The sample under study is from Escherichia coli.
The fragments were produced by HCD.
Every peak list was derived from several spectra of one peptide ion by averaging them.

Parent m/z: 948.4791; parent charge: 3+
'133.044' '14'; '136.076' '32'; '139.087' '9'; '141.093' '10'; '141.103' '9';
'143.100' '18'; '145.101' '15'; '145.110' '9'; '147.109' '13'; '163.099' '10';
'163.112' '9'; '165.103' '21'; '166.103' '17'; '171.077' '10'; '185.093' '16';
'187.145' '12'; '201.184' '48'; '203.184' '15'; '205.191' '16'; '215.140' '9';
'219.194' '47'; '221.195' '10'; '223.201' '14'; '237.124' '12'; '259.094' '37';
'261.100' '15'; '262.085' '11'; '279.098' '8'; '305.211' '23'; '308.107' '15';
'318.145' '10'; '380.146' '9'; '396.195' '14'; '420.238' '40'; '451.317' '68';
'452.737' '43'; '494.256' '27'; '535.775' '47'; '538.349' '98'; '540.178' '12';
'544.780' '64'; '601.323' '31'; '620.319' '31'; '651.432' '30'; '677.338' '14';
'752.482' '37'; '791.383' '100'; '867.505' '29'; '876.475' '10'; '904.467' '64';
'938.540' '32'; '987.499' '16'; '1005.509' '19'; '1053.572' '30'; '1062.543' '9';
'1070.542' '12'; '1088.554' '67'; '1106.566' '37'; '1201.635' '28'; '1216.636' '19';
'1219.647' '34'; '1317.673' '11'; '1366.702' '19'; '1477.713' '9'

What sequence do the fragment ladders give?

For the precursor at m/z 948.4791 in charge state 3+, the neutral mass is 2842.415 Da.

The y ions, taken from the C-terminus, build up from water plus a proton (19.018):
y1 451.317: +432.299 = K(+304.21)
y2 538.349: +87.032 = S
y3 651.432: +113.083 = L/I
y4 752.482: +101.050 = T
y5 867.505: +115.023 = D
y6 938.540: +71.035 = A
y7 1053.572: +115.032 = D
y8 1216.636: +163.064 = Y
y9 1317.673: +101.037 = T
y 1477.713: +160.040 = perhaps C + G (order unknown)
Gap between the last y ion and the whole peptide (MH+): 1365.71 = an unresolved gap

Start at 1.007 (a proton) and follow the b series from the N-terminus:
b1 420.238: +419.231 = D with the terminal +304.21
b3 620.319: +200.081 = perhaps A + E, or C + P (order unknown)
b4 677.338: +57.019 = G
b5 791.383: +114.045 = N
b6 904.467: +113.084 = L/I
b7 1005.509: +101.042 = T
b8 1106.566: +101.057 = T
b9 1219.647: +113.081 = L/I
b10 1366.702: +147.055 = F

Sequence with mass gaps: (+304.21)-D<gap 200.081>GNLTTLF<gap 160.040>TYDADTLSK(+304.21). L = Leu or Ile.

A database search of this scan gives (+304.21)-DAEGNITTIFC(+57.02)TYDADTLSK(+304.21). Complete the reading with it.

AE accounts for the 200.081 gap (calc. 200.080).
C(+57.02) accounts for the 160.040 gap (calc. 160.031).
Total: 2842.416 Da calculated, 2842.415 Da from the precursor.

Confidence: 99%
Ion assignments: 451.317 (y1); 538.349 (y2); 651.432 (y3); 752.482 (y4); 867.505 (y5); 938.540 (y6); 1053.572 (y7); 1216.636 (y8); 1317.673 (y9); 1477.713 (y10); 420.238 (b1); 620.319 (b3); 677.338 (b4); 791.383 (b5); 904.467 (b6); 1005.509 (b7); 1106.566 (b8); 1219.647 (b9); 1366.702 (b10); 987.499 (b7-H2O); 1088.554 (b8-H2O); 1201.635 (b9-H2O); 876.475 (a6); 187.145 (internal IT-CO); 215.140 (internal IT); 262.085 (internal C(+57.02)T); 279.098 (internal YD); 308.107 (internal FC(+57.02)); 380.146 (internal TYD); 540.178 (internal C(+57.02)TYD); 133.044 (Imm-C(cam)); 136.076 (Imm-Y); 305.211 (intact tag)